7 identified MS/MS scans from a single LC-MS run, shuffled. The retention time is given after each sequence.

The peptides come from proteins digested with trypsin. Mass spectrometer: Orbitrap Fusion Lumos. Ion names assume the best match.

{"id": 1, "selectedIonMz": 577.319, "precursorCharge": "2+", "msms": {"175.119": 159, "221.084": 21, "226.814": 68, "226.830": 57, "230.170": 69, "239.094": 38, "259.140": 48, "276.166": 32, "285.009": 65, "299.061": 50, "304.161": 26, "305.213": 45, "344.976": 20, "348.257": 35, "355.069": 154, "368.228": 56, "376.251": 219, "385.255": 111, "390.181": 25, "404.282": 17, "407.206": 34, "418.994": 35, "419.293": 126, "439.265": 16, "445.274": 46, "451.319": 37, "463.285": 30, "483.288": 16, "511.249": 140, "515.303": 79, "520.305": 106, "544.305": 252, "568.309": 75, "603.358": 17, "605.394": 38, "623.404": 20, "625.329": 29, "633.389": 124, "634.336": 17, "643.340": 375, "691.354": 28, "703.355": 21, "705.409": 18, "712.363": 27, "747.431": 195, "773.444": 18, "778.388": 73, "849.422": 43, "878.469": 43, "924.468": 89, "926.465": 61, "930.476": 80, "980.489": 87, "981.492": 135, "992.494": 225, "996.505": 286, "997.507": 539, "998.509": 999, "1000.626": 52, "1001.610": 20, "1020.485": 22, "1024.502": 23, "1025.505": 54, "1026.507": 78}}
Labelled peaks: 175.119 = y1 | 276.166 = y2 | 407.206 = y3 | 634.336 = y5 | 691.354 = y6 | 778.388 = y7 | 376.251 = b1 | 463.285 = b2 | 520.305 = b3 | 633.389 = b4 | 747.431 = b5 | 878.469 = b6 | 259.140 = y2-NH3 | 390.181 = y3-NH3 | 445.274 = b2-H2O | 348.257 = a1 | 605.394 = a4 | 568.309 = prec-H2O 2+ | 305.213 = cleaved tag
Ranking:
1) [TMTpro]-ASGINMTR: almost certain, 99%
Retention time: 41.0 min

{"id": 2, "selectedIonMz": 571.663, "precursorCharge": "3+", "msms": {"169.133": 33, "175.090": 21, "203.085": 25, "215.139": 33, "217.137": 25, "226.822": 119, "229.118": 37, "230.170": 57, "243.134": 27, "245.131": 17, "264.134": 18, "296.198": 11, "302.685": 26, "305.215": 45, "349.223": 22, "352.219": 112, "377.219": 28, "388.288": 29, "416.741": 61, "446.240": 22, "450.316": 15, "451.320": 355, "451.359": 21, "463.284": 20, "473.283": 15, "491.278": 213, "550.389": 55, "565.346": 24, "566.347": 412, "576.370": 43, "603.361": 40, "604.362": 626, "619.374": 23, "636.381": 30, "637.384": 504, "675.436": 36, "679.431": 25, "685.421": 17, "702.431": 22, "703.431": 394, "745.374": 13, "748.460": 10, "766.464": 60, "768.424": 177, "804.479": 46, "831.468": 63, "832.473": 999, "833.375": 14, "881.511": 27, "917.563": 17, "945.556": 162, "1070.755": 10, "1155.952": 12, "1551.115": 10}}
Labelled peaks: 451.320 = y1 | 566.347 = y2 | 637.384 = y3 | 768.424 = y4 | 881.511 = y5 | 491.278 = b2 | 604.362 = b3 | 703.431 = b4 | 832.473 = b5 | 945.556 = b6 | 619.374 = y3-H2O | 685.421 = b4-H2O | 463.284 = a2 | 576.370 = a3 | 675.436 = a4 | 804.479 = a5 | 917.563 = a6 | 175.090 = MA-CO internal | 203.085 = MA internal | 215.139 = EL-CO internal | 217.137 = LM-CO internal | 229.118 = VE internal | 243.134 = EL internal | 245.131 = LM internal | 305.215 = cleaved tag
Ranking:
1) [TMTpro]-GELVELMADK[TMTpro]: almost certain, 99%
Retention time: 81.8 min

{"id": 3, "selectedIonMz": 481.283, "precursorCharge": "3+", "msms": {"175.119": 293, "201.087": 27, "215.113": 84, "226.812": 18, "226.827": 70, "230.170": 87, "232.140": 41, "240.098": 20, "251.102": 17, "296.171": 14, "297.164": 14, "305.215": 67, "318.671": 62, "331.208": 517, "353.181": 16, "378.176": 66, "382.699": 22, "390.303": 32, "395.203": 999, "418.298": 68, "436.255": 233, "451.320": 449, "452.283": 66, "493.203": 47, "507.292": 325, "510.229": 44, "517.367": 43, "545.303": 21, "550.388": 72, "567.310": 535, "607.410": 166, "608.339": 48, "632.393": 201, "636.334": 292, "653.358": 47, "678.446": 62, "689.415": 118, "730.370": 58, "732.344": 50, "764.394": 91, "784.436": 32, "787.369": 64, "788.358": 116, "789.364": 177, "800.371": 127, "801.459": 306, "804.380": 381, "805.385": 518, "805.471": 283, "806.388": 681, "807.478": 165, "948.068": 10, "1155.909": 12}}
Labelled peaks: 451.320 = y1 | 550.388 = y2 | 607.410 = y3 | 678.446 = y4 | 436.255 = b1 | 507.292 = b2 | 636.334 = b3 | 764.394 = b4 | 608.339 = a3 | 305.215 = cleaved tag
Ranking:
1) [TMTpro]-MAEQAGVK[TMTpro]: almost certain, 99%
Retention time: 46.7 min

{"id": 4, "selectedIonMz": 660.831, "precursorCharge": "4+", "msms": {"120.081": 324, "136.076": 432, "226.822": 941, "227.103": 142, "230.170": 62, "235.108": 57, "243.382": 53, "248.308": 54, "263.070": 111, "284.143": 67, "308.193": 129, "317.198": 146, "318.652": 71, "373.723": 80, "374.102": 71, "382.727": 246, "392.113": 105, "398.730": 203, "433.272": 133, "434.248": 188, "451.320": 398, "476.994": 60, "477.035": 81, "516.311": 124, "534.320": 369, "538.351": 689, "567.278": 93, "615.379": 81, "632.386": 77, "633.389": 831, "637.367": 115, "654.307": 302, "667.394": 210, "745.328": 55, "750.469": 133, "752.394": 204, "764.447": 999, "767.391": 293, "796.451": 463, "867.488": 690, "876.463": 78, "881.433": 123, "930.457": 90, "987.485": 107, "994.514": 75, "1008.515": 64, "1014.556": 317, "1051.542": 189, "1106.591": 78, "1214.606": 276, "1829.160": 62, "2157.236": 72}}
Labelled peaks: 451.320 = y1 | 538.351 = y2 | 667.394 = y3 | 764.447 = y4 | 382.727 = y4 2+ | 1008.515 = y6 | 433.272 = b1 | 534.320 = b2 | 633.389 = b3 | 796.451 = b4 | 867.488 = b5 | 1014.556 = b6 | 373.723 = y4-H2O 2+ | 876.463 = y5-NH3 | 516.311 = b2-H2O | 615.379 = b3-H2O | 227.103 = EP internal | 235.108 = YA internal | 263.070 = M[Oxidation]D internal | 374.102 = EM[Oxidation]D-H2O internal | 392.113 = EM[Oxidation]D internal | 120.081 = immonium F | 136.076 = immonium Y
Ranking:
1) [TMTpro]-QTVYAFLGDGEM[Oxidation]DEPESK[TMTpro]: almost certain, 99%
Probably co-isolated: [TMTpro]-DM[Oxidation]SLYGLEDYTVVR/3 at m/z 661.00, with 567.278 = b2 | 637.367 = y5 | 654.307 = b3 | 752.394 = y6 | 767.391 = b4 | 881.433 = y7 | 930.457 = b5 | 994.514 = y8 | 1051.542 = y9 | 1214.606 = y10
Retention time: 75.2 min

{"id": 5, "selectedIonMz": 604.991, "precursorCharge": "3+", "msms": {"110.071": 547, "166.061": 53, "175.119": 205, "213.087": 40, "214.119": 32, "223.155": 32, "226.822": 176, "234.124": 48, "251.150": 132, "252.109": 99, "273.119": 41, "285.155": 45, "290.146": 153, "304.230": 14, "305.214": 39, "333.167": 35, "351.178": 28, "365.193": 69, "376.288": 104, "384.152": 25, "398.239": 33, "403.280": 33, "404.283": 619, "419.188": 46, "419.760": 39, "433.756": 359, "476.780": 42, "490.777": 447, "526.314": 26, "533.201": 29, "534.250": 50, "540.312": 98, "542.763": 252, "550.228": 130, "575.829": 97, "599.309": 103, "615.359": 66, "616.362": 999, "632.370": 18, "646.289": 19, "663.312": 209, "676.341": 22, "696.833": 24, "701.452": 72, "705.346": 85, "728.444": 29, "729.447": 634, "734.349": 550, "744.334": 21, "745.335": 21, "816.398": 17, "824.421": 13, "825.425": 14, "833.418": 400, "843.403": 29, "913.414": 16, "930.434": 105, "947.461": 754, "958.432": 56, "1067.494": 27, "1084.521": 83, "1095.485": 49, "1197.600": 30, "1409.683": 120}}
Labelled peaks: 175.119 = y1 | 290.146 = y2 | 419.188 = y3 | 550.228 = y4 | 663.312 = y5 | 734.349 = y6 | 833.418 = y7 | 947.461 = y8 | 1084.521 = y9 | 542.763 = y9 2+ | 1197.600 = y10 | 599.309 = y10 2+ | 1409.683 = y12 | 705.346 = y12 2+ | 404.283 = b1 | 616.362 = b3 | 729.447 = b4 | 433.756 = b5 2+ | 490.777 = b6 2+ | 540.312 = b7 2+ | 575.829 = b8 2+ | 632.370 = b9 2+ | 273.119 = y2-NH3 | 533.201 = y4-NH3 | 646.289 = y5-NH3 | 816.398 = y7-NH3 | 930.434 = y8-NH3 | 1067.494 = y9-NH3 | 534.250 = y9-NH3 2+ | 696.833 = y12-NH3 2+ | 376.288 = a1 | 701.452 = a4 | 213.087 = PD internal | 214.119 = NV internal | 223.155 = IH-CO internal | 251.150 = IH internal | 252.109 = HN internal | 285.155 = NVA internal | 351.178 = HNV internal | 365.193 = IHN internal | 398.239 = NVAL internal | 676.341 = PDIHNV internal | 110.071 = immonium H | 305.214 = cleaved tag
Ranking:
1) [TMTpro]-VPDIHNVALMEDR: almost certain, 99%
Retention time: 66.7 min

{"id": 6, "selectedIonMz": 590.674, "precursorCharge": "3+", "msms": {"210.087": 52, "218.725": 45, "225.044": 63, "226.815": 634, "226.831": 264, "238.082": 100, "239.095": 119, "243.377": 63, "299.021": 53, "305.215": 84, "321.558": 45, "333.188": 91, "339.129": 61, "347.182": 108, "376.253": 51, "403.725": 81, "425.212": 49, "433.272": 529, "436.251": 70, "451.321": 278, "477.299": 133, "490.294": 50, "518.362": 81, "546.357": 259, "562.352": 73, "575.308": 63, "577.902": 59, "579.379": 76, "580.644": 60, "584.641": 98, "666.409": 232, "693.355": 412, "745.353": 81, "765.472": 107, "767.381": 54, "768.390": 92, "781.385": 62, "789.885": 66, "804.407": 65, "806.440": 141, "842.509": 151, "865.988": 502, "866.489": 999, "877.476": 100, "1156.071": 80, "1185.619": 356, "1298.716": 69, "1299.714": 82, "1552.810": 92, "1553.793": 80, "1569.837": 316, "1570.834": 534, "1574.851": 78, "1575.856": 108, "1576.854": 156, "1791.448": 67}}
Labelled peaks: 451.321 = y1 | 579.379 = y2 | 666.409 = y3 | 765.472 = y4 | 436.251 = b1 | 693.355 = b3 | 806.440 = b4 | 877.476 = b5 | 562.352 = y2-NH3 | 305.215 = cleaved tag
Ranking:
1) [TMTpro]-MQELAQVSQK[TMTpro]: almost certain, 99%
Retention time: 63.3 min

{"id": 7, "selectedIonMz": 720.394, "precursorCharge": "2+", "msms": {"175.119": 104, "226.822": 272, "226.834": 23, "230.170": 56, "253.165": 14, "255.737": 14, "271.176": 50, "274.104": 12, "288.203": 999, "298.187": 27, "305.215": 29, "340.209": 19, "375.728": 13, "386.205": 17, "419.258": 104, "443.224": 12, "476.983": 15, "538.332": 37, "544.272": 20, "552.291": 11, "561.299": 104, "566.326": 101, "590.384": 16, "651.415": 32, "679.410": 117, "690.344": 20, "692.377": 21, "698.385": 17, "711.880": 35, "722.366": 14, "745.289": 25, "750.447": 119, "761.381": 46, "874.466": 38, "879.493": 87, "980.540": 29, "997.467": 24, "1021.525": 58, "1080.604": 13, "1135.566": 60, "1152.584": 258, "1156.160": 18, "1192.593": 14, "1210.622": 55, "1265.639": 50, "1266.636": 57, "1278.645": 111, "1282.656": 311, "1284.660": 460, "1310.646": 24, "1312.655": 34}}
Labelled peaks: 175.119 = y1 | 288.203 = y2 | 561.299 = y5 | 690.344 = y6 | 761.381 = y7 | 874.466 = y8 | 1021.525 = y9 | 419.258 = b1 | 566.326 = b2 | 679.410 = b3 | 750.447 = b4 | 879.493 = b5 | 980.540 = b6 | 1152.584 = b8 | 271.176 = y2-NH3 | 386.205 = y3-NH3 | 443.224 = y4-NH3 | 544.272 = y5-NH3 | 1135.566 = b8-NH3 | 538.332 = a2 | 651.415 = a3 | 711.880 = prec-NH3 2+ | 274.104 = TGD internal | 305.215 = cleaved tag
Ranking:
1) [TMTpro]-NFLAETGDIR: almost certain, 99%
Retention time: 66.5 min